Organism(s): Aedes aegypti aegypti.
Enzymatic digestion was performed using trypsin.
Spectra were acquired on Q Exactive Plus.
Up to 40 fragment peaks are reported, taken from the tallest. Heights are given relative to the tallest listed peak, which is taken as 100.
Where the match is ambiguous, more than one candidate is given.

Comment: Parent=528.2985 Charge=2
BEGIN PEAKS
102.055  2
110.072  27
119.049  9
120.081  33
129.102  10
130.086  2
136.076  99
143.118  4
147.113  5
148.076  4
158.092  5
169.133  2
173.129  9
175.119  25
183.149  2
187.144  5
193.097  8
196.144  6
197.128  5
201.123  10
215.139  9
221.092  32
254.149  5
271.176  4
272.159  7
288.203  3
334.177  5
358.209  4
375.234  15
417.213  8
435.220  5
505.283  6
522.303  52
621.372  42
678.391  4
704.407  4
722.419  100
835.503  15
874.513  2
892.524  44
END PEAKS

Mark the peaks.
[(175.119, "y1"), (288.203, "y2"), (375.234, "y3"), (522.303, "y4"), (621.372, "y5"), (722.419, "y6"), (835.503, "y7"), (892.524, "y8"), (221.092, "b2"), (334.177, "b3"), (435.220, "b4"), (158.092, "y1-NH3"), (271.176, "y2-NH3"), (358.209, "y3-NH3"), (704.407, "y6-H2O"), (874.513, "y8-H2O"), (417.213, "b4-H2O"), (193.097, "a2"), (173.129, "internal TV-CO"), (187.144, "internal IT-CO"), (197.128, "internal IT-H2O"), (201.123, "internal TV"), (215.139, "internal IT"), (254.149, "internal GIT-H2O"), (272.159, "internal GIT"), (120.081, "imm(F)"), (136.076, "imm(Y)")]

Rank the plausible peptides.
YGITVFSLR
Probability: 99%
Competing matches: none found

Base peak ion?
m/z 722.419: y6, the last 6 residues (TVFSLR), charge 1+.

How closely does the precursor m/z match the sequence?
A theoretical m/z of 528.2978 puts the error at +1.2 ppm.

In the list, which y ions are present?
y1, y2, y3, y4, y5, y6, y7 and y8.

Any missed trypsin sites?
The peptide contains none.